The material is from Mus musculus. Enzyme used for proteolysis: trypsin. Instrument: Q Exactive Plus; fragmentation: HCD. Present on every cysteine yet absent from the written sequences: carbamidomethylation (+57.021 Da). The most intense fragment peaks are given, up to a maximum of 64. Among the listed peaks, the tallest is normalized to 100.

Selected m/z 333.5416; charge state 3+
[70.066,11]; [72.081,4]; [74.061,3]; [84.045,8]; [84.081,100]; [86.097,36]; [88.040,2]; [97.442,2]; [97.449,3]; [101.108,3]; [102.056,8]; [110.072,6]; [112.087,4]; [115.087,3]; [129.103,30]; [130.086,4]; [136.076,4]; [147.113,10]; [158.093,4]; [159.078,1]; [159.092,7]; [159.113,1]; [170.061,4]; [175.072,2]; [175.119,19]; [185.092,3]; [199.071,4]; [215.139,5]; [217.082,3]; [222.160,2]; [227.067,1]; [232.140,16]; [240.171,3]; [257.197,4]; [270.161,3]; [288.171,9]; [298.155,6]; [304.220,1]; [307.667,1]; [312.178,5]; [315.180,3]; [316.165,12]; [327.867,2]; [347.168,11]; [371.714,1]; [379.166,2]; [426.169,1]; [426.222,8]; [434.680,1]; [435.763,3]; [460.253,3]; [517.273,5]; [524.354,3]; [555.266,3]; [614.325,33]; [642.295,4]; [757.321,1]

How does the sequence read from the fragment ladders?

The 3+ precursor at m/z 333.5416 corresponds to a neutral mass of 997.603 Da.

Stepping through the y ions from the C-terminus, beginning from water plus a proton (19.018):
y1 175.119: +156.101 = R
y2 232.140: +57.021 = G
y3 347.168: +115.028 = D
y4 460.253: +113.085 = L/I
y5 517.273: +57.020 = G
y6 614.325: +97.052 = P
From the end of the y ladder to the whole peptide (MH+): 384.29 = an unassigned stretch

That gives <gap 384.29>PGLDGR; these steps do not settle the rest. Leu and Ile weigh the same, so both are written L.

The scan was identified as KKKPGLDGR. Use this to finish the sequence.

KKK weighs 384.285, for the gap of 384.29.
Peptide mass: 997.603 Da (calculated).

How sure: 99%
Annotated peaks:
y1: 175.12
y2: 232.14
y3: 347.17
y4: 460.25
y5: 517.27
y6: 614.33
y6^2: 307.67
y7^2: 371.71
y8^2: 435.76
b2: 257.20
b2^2: 129.10
y1-17: 158.09
b2-17: 240.17
a1: 101.11
precursor-17^3: 327.87
imm P: 70.07
imm K-17: 84.08
imm L/I: 86.10
imm D: 88.04
imm R-17: 112.09
Probably co-isolated: LEDSENHR, 3+, precursor 333.82. Ions: y2 312.18, y3 426.22, y4 555.27, y5 642.30, y6 757.32